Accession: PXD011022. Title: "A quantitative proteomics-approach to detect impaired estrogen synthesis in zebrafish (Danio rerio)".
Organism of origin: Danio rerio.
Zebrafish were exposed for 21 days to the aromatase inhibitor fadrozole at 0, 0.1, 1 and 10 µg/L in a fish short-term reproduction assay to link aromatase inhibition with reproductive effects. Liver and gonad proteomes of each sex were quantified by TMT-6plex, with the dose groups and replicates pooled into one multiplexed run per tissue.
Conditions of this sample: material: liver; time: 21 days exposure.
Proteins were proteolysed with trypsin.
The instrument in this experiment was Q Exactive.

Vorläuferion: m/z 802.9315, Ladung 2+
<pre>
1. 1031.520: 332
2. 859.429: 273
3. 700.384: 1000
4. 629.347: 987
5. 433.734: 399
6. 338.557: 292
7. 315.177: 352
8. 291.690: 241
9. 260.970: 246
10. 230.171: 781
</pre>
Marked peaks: 629.347 is b4 | 700.384 is b5 +A | 1031.520 is b8 +TTE | 230.171 is intact tag
First choice: [+229.1629]-GENVATTEVTEIL
Est. probability: 80%
Neutral mass: 1603.848 Da